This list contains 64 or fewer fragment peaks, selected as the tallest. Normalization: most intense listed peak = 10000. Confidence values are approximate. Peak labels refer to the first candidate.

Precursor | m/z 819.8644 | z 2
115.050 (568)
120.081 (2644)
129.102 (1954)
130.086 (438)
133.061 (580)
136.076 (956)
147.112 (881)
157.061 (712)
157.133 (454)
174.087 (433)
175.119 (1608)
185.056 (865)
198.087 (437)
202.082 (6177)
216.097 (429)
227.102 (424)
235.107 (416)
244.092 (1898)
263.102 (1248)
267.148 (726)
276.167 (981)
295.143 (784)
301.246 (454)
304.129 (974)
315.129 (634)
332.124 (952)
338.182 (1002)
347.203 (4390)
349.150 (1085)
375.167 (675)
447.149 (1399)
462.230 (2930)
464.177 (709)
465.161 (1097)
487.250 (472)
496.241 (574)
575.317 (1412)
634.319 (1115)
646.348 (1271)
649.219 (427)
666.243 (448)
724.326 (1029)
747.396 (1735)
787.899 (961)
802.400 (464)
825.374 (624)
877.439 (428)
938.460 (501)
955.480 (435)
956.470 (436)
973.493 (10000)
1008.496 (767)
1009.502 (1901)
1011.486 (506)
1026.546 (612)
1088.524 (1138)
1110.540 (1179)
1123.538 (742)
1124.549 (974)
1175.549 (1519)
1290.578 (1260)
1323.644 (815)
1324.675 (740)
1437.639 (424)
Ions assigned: 175.119 is y(1) +R, 276.167 is y(2) +T, 347.203 is y(3) +A, 462.230 is y(4) +N[Deamidated], 575.317 is y(5) +L, 646.348 is y(6) +A, 747.396 is y(7) +T, 973.493 is y(9) +PE, 487.250 is y(9)++, 1088.524 is y(10) +D, 1175.549 is y(11) +S, 1290.578 is y(12) +D, 1437.639 is y(13) +F, 202.082 is b(2) +SN, 349.150 is b(3) +F, 464.177 is b(4) +D, 955.480 is y(9)-H2O, 956.470 is y(9)-NH3, 185.056 is b(2)-NH3, 332.124 is b(3)-NH3, 447.149 is b(4)-NH3, 174.087 is a(2), 227.102 is internal PE, 235.107 is internal FD-CO, 263.102 is internal FD, 465.161 is internal FDSD, 120.081 is imm(F)
Proposed peptide: SNFDSDPETALN[Deamidated]ATR
Certainty: very strong
Bonds covered: 12 of 14
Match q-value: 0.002
From protein: Mg-protoporphyrin IX chelatase (chlL, A0A891ZN54)
Position in protein: 235-249

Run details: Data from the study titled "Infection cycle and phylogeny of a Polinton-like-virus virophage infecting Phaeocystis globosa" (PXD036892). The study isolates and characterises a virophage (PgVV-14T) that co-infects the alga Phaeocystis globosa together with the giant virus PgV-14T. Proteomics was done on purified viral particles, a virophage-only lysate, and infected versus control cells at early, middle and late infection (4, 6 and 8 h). The sample: method: Q Exactive HF. The peptides come from proteins digested with trypsin. Method used for fragmentation: HCD.